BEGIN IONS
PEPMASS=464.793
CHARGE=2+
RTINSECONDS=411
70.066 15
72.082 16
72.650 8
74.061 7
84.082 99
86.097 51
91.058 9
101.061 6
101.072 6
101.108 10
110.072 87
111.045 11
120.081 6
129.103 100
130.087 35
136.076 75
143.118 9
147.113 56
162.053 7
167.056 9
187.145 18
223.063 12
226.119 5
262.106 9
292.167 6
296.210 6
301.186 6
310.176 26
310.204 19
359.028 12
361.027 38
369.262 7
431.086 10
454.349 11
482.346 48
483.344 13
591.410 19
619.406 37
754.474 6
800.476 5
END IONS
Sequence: RVILHYK
Posterior probability: 95%
Modified residues: none; Theoretical neutral mass: 927.5654 Da; Explained intensity: 75%; Bonds covered: 4 of 6; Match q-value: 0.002; Taxon: Nitrospira moscoviensis; Measured neutral mass: 927.571 Da; Order not fixed by the main ion series: R1-I3
Peak annotations: 147.113 is y1, 310.176 is y2, 369.262 is b3, 482.346 is b4, 619.406 is b5, 310.204 is b5^2, 129.103 is y1-18, 130.087 is y1-17, 292.167 is y2-18, 454.349 is a4, 591.410 is a5, 72.082 is V immonium, 84.082 is K-17 immonium, 86.097 is L/I immonium, 101.108 is K immonium, 110.072 is H immonium, 136.076 is Y immonium

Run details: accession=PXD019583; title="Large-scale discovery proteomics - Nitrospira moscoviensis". Sample organism: Nitrospira moscoviensis. Recorded for this sample: strain: M-1; genome: NZ_CP011801.1; material: cells; medium: NOB mineral salts medium with nitrite; setting: membrane bioreactor, steady state; extract: membrane protein fraction (DDM solubilised). Peptides were generated by digestion with trypsin. Mass spectrometer: Q Exactive.